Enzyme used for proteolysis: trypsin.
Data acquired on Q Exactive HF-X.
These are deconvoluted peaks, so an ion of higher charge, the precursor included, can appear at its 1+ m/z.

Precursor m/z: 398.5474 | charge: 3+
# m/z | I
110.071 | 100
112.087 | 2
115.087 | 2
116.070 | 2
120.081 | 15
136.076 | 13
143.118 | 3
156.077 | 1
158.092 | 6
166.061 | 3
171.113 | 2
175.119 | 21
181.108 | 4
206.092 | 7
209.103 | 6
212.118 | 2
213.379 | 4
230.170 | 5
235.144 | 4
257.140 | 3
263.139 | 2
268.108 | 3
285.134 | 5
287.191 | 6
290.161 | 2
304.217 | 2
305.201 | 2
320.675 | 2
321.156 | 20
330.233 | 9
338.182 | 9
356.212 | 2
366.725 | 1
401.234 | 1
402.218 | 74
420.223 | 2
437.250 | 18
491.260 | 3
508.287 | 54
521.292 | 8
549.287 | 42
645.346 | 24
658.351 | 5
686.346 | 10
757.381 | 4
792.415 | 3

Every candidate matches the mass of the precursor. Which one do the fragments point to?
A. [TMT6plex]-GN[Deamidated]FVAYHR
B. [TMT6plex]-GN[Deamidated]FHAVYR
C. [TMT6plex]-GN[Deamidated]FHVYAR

B, i.e. [TMT6plex]-GN[Deamidated]FHAVYR. Matched b and y ions stand at 6 for A, 11 for B and 8 for C.

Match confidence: high, 99%
Peak labels: 175.119: y_1; 338.182: y_2; 437.250: y_3; 508.287: y_4; 645.346: y_5; 792.415: y_6; 287.191: b_1; 402.218: b_2; 549.287: b_3; 686.346: b_4; 757.381: b_5; 158.092: y_1-NH3; 321.156: y_2-NH3; 420.223: y_3-NH3; 491.260: y_4-NH3; 521.292: a_3; 658.351: a_4; 143.118: internal-AV-CO; 171.113: internal-AV; 181.108: internal-HA-CO; 209.103: internal-HA; 235.144: internal-VY-CO; 257.140: internal-FH-CO; 263.139: internal-VY; 285.134: internal-FH; 110.071: immonium H; 112.087: immonium R-NH3; 120.081: immonium F; 136.076: immonium Y; 230.170: tag ion